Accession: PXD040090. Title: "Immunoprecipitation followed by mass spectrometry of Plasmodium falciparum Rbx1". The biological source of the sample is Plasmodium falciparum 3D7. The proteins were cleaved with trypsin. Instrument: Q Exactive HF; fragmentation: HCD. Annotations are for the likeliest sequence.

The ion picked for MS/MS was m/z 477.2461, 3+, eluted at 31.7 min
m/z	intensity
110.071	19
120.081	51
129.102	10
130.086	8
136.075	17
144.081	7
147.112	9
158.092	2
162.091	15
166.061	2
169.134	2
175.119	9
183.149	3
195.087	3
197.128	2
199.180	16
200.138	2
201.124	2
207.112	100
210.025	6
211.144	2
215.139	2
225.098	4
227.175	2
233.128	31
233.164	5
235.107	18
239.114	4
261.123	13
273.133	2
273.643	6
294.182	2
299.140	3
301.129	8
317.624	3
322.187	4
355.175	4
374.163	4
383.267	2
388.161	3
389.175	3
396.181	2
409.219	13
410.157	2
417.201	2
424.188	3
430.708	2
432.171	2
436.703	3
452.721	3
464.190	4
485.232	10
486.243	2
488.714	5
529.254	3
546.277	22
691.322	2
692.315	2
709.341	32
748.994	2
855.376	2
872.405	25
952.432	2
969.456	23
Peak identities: 175.12 y1, 322.19 y2, 409.22 y3, 546.28 y4, 273.64 y4(2+), 709.34 y5, 355.18 y5(2+), 872.41 y6, 436.70 y6(2+), 969.46 y7, 485.23 y7(2+), 235.11 b2, 158.09 y1-NH3, 529.25 y4-NH3, 692.32 y5-NH3, 855.38 y6-NH3, 952.43 y7-NH3, 207.11 a2, 183.15 internal-LP-CO, 199.18 internal-IL-CO, 211.14 internal-LP, 225.10 internal-HS, 227.18 internal-IL, 233.13 internal-PY-CO, 261.12 internal-PY, 273.13 internal-YH-CO, 301.13 internal-YH, 388.16 internal-YHS, 424.19 internal-PYY, 464.19 internal-YYH, 110.07 imm. H, 120.08 imm. F, 136.08 imm. Y
Candidates, best first:
- SFILPYYHSFR | 0.99
Elemental formula: C71H96N16O16; Calculated monoisotopic mass: 1428.7190 Da; Error: -1.8 ppm; Bonds covered: 8 of 10; Source protein: isoleucine--tRNA ligase (PF3D7_1332900, Q8IDZ9); Protein's organism: Plasmodium falciparum; Observed mass: 1428.716 Da; Order not shown by the fragments: S1-F2